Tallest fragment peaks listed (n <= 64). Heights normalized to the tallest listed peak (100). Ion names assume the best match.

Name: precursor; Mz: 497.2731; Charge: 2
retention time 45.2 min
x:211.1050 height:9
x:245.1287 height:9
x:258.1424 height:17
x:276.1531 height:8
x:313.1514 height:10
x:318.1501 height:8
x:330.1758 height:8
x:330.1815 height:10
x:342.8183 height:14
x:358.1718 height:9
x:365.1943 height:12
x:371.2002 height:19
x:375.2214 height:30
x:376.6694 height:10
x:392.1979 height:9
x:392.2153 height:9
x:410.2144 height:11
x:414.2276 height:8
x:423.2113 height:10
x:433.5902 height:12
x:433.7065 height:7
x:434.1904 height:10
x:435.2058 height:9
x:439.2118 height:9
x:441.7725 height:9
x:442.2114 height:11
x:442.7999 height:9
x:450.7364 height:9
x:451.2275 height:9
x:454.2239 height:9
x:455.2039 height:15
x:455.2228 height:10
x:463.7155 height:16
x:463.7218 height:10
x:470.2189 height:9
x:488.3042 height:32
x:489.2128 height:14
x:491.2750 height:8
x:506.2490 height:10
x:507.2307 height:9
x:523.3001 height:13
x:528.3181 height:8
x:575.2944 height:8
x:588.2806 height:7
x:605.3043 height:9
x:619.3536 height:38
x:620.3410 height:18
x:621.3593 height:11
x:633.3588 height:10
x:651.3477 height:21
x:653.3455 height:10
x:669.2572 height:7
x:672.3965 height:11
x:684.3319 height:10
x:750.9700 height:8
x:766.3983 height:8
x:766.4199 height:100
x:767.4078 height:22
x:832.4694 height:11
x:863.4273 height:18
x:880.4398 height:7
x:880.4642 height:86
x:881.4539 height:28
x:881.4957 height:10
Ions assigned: 276.1531 y(2) | 375.2214 y(3) | 488.3042 y(4) | 619.3536 y(5) | 766.4199 y(6) | 880.4642 y(7) | 506.2490 b(4) | 258.1424 y(2)-H2O | 863.4273 y(7)-NH3 | 211.1050 b(2)-NH3 | 358.1718 b(3)-NH3 | 489.2128 b(4)-NH3
Ranked matches:
1. INFMIVEK	99%
Modifications: none; Formula: C46H76N10O12S; Monoisotopic mass: 992.5365 Da; Mass error: -4.9 ppm; Share of listed intensity explained: 40%; Bond coverage: 6 of 7; From protein: Uncharacterized protein (NEF87_005119, A0ABY6HZ82); Position in protein: 48-55; Precursor neutral mass: 992.532 Da; Stretches of unproven order: E7-K8

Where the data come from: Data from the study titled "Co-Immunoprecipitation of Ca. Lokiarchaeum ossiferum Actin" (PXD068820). organism=Candidatus Lokiarchaeum ossiferum. Experimental condition: material: formaldehyde-crosslinked cell lysate; treatment: IgG beads (control); extract: immunoprecipitation, on-bead digest. The enzyme used for digestion was trypsin. Spectra were acquired on timsTOF HT.